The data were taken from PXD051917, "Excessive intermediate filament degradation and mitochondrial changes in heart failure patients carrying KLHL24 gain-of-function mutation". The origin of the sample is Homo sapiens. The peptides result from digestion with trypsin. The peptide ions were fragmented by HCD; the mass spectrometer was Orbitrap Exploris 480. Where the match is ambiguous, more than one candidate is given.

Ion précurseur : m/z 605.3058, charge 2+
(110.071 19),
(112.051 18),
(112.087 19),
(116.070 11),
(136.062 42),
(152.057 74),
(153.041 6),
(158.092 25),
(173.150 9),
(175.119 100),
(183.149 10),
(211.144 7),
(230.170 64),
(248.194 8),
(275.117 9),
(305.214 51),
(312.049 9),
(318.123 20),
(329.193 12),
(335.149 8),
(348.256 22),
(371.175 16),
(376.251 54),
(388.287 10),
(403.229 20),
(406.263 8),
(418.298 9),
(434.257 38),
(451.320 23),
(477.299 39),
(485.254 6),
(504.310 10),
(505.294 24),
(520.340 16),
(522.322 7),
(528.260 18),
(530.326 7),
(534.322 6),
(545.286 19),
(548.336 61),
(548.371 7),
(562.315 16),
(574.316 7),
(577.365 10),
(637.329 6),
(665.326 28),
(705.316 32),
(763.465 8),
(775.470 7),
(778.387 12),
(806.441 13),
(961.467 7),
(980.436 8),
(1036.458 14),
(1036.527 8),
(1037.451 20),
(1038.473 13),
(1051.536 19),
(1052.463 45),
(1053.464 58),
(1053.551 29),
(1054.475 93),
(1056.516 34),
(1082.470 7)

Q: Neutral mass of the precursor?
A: 1208.597 Da, where the mass equals 2 times (m/z − 1.00728).

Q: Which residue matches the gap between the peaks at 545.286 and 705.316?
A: For a gap of 160.030, the match is cysteine (C) with carbamidomethylation, with residue mass 160.031.

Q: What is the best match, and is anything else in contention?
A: (tmtpro)-AEC(cam)PLC(cam)R, probability 0.90

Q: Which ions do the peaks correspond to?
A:
112.09  imm(R-NH3)
158.09  y1-NH3
175.12  y1
305.21  whole tag
318.12  y2-NH3
335.15  y2
348.26  a1
371.18  internal-C(cam)PL
376.25  b1
477.30  a2
505.29  b2
528.26  y4-NH3
545.29  y4
637.33  a3
665.33  b3
705.32  y5

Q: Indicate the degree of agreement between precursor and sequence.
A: Computed m/z 605.3056, giving +0.3 ppm error.

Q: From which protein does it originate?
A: Peroxisome biogenesis factor 10 (PEX10, O60683), residues 305 to 311.

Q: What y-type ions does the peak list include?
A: y1, y2, y4 and y5.